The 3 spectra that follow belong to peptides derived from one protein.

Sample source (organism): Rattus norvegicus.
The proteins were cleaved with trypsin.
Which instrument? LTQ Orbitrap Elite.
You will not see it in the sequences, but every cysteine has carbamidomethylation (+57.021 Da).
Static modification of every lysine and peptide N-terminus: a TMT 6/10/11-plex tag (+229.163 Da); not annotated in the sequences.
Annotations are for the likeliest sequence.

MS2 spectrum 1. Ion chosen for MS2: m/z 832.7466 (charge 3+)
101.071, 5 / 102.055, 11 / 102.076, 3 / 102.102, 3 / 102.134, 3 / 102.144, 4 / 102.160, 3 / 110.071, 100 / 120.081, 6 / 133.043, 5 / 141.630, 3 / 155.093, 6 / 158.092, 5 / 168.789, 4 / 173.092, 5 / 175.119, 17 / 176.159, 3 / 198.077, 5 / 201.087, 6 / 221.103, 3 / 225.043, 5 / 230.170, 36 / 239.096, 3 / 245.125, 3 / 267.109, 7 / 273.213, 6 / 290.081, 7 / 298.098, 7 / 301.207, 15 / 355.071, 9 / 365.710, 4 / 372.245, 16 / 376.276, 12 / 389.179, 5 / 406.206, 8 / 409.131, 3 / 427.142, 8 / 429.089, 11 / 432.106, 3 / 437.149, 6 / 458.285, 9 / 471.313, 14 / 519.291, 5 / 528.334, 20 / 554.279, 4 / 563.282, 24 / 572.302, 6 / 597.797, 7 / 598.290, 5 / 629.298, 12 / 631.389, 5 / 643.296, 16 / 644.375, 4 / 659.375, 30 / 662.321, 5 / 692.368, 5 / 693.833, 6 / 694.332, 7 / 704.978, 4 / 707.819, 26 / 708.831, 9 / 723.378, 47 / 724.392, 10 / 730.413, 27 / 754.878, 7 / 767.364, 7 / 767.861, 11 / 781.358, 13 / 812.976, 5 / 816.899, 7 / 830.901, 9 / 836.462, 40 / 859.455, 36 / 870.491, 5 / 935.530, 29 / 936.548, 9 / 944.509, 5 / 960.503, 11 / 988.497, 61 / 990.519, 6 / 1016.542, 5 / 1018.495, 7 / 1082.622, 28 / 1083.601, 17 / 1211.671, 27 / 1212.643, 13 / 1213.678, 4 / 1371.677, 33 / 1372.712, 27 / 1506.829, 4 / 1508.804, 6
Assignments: 110.07 is imm H; 988.50 is b8; 723.38 is y7; 836.46 is y8; 859.46 is b7; 230.17 is intact tag; 1371.68 is y12; 659.38 is b5; 935.53 is y9; 730.41 is b6; 707.82 is b11^2+; 563.28 is b9^2+; 528.33 is b4; 175.12 is y1; 643.30 is b10^2+; 372.25 is b2; 301.21 is b1; 471.31 is b3; 781.36 is b12^2+; 102.06 is imm E; 960.50 is a8; 427.14 is int. EHC; 406.21 is y4; 298.10 is int. HC; 290.08 is int. CE; 267.11 is int. EH; 120.08 is imm F; 437.15 is int. CEF; 273.21 is a1; 201.09 is int. AE; 389.18 is y4-NH3; 133.04 is imm C(cam); 173.09 is int. AE-CO; 158.09 is y1-NH3; 519.29 is y5; 554.28 is b9-H2O^2+; 409.13 is int. EHC-H2O; 245.13 is y2-NH3
Putative peptide: AAVGMAEEHCEFVIGFISGSR (confidence 99%)

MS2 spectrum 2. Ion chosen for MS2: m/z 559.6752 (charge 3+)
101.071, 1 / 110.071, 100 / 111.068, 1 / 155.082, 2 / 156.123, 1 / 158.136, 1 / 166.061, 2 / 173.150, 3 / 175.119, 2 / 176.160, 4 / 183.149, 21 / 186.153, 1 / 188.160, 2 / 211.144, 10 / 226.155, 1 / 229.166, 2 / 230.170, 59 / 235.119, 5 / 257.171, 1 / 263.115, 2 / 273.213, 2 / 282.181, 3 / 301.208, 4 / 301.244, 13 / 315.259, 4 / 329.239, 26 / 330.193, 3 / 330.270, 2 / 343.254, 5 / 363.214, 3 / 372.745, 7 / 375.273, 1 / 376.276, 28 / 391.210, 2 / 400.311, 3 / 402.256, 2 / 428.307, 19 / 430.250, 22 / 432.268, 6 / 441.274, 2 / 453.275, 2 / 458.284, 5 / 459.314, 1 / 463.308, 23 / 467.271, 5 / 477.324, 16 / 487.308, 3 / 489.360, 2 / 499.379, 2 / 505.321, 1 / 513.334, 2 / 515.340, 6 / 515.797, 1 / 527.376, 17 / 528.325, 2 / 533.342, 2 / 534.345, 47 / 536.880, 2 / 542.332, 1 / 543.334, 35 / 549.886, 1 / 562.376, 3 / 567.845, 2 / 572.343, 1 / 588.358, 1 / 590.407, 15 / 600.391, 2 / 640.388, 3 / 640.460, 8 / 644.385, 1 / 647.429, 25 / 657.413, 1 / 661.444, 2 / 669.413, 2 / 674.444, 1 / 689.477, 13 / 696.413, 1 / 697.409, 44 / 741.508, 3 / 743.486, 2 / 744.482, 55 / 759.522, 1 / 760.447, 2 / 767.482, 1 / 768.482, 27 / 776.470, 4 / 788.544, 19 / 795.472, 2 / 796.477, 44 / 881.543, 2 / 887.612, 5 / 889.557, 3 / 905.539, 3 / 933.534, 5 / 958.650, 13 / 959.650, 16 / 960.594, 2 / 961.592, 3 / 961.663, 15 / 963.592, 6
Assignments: 110.07 is imm H; 230.17 is intact tag; 744.48 is y5; 534.35 is y3; 697.41 is b5; 796.48 is b6; 543.33 is b3; 376.28 is y1; 768.48 is a6; 647.43 is y4; 463.31 is y2; 430.25 is b2; 183.15 is int. LP-CO; 211.14 is int. LP; 372.75 is y5^2+; 515.34 is a3; 963.59 is y7-NH3; 432.27 is y6-H2O^2+; 467.27 is b7^2+; 235.12 is int. HP; 933.53 is b7; 301.21 is b1; 282.18 is int. PLA; 905.54 is a7; 640.39 is b4; 669.41 is a5; 155.08 is int. PG; 441.27 is y6^2+; 391.21 is int. PGVH; 402.26 is a2; 567.85 is y9^2+; 881.54 is y6; 273.21 is a1; 572.34 is b9^2+; 515.80 is b8^2+
Putative peptide: AELPGVHPLASK (confidence 99%)

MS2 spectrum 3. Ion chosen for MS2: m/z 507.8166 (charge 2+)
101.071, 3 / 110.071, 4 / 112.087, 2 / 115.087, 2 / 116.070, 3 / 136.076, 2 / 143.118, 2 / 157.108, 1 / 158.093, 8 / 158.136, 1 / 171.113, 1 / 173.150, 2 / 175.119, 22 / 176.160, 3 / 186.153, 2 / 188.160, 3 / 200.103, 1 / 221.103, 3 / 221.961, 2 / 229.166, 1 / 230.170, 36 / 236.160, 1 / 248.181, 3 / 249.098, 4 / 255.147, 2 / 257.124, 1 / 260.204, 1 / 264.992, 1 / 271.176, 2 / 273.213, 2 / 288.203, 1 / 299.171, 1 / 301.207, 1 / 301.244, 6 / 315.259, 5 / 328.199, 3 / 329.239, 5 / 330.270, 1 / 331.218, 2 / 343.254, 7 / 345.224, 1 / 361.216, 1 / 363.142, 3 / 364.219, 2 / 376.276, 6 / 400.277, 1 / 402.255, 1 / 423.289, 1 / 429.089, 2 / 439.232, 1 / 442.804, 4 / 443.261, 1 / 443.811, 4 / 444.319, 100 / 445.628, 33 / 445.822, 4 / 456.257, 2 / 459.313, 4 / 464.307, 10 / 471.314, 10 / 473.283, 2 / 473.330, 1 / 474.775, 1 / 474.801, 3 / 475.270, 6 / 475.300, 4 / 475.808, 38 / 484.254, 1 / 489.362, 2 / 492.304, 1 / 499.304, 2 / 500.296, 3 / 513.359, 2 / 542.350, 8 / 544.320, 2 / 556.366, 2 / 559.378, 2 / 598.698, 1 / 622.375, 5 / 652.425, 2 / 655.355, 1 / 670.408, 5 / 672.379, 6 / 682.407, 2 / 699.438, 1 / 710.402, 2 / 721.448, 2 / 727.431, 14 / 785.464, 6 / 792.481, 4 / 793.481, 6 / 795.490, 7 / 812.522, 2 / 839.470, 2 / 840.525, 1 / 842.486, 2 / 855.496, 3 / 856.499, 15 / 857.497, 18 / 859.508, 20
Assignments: 230.17 is intact tag; 175.12 is y1; 727.43 is b5; 471.31 is b2; 158.09 is y1-NH3; 542.35 is b3; 343.25 is b1; 672.38 is y6; 315.26 is a1; 670.41 is b4; 101.07 is imm Q; 328.20 is y3-NH3; 456.26 is y4-NH3; 544.32 is y5; 271.18 is y2-NH3; 499.30 is parent-NH3^2+; 473.28 is y4; 112.09 is imm R-NH3; 710.40 is b5-NH3; 655.36 is y6-NH3; 345.22 is y3; 157.11 is y1-H2O; 699.44 is a5; 288.20 is y2
Putative peptide: LQAQGIR (confidence 99%)

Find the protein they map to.
Uridine 5'-monophosphate synthase (Umps, A0ABK0M2N2).

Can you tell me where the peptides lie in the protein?
LQAQGIR (163-169), AELPGVHPLASK (231-242), AAVGMAEEHCEFVIGFISGSR (385-405).

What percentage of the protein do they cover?
40/494 residues (8%).